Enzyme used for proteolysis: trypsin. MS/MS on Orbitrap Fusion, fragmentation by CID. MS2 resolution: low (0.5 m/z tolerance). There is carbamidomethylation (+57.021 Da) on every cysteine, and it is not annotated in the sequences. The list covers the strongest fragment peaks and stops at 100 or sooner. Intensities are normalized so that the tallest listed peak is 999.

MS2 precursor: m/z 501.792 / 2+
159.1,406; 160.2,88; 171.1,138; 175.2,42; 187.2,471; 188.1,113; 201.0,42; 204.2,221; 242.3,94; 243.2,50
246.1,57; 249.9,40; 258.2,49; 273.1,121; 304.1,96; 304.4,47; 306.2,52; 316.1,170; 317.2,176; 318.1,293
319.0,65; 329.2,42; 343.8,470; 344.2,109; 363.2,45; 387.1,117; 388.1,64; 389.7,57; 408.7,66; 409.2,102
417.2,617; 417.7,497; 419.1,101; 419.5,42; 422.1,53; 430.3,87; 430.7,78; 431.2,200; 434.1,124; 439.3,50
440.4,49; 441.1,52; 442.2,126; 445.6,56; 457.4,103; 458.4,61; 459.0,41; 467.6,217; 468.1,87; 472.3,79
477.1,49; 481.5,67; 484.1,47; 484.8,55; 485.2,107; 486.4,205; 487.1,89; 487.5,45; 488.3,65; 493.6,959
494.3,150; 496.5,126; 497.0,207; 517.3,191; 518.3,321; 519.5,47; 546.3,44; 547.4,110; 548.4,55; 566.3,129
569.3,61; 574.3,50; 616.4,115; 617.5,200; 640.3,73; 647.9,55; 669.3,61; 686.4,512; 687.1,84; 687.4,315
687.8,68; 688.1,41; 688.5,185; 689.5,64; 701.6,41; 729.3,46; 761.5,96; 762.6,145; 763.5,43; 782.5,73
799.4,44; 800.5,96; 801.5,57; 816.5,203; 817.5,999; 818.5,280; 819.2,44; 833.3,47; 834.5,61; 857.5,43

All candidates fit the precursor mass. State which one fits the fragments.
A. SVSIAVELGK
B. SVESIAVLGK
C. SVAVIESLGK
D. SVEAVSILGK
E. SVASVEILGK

SVEAVSILGK (D). b and y ions matched in the spectrum: 12 for A, 12 for B, 9 for C, 16 for D and 10 for E.

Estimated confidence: confident, 99%
Annotated peaks:
m/z 686.4: b7
m/z 187.2: b2
m/z 159.1: a2
m/z 204.2: y2
m/z 486.4: b5
m/z 816.5: y8
m/z 517.3: y5
m/z 317.2: y3
m/z 316.1: b3
m/z 387.1: b4
m/z 616.4: y6
m/z 430.3: y4